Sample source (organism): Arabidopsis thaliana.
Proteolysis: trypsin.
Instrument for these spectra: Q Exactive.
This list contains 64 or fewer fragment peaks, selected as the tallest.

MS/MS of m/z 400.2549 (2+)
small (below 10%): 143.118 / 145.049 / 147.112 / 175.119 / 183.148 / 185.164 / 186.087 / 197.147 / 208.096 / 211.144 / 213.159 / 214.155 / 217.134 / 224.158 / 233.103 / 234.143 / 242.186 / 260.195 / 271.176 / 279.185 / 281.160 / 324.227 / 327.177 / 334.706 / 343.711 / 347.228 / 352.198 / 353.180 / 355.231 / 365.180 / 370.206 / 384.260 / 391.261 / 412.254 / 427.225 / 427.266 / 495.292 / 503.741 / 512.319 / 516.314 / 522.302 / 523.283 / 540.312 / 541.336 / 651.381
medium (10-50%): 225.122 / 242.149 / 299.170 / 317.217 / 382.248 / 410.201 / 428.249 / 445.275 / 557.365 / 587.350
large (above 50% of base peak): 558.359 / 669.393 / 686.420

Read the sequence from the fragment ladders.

Since the precursor at m/z 400.2549 has charge 2+, its neutral mass is 798.495 Da.

The y-ion series, read from the C-terminus, with a start of 19.018 (water plus a proton):
y1 147.112: +128.094 = K
y2 260.195: +113.083 = L/I
y3 317.217: +57.022 = G
y4 445.275: +128.058 = Q
y5 558.359: +113.084 = L/I
y6 686.420: +128.061 = Q
From the final y ion to the whole peptide (MH+): 113.08 = L/I

Beginning at a proton (1.007), read the b ions from the N-terminus:
b2 242.149: +241.142 = a gap consistent with L/I + Q
b3 355.231: +113.082 = L/I
b5 540.312: +185.081 = a gap consistent with A + N, or G + Q
Between the last b ion and the whole peptide (MH+ - H2O): 241.18 = a gap consistent with K + L/I

So the match is IQIQGIK, and its mass works out to 798.496 Da. These steps cannot tell L from I.

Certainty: 99%
Peak assignments: 147.112 = y1, 186.087 = int. QG, 214.155 = a2, 225.122 = b2-NH3, 242.149 = b2, 242.186 = y2-H2O, 260.195 = y2, 299.170 = int. IQG, 317.217 = y3, 343.711 = y6++, 355.231 = b3, 370.206 = int. QIQ, 412.254 = int. IQGI, 427.225 = int. QIQG, 427.266 = y4-H2O, 428.249 = y4-NH3, 445.275 = y4, 512.319 = a5, 522.302 = b5-H2O, 523.283 = b5-NH3, 540.312 = b5, 541.336 = y5-NH3, 558.359 = y5, 669.393 = y6-NH3, 686.420 = y6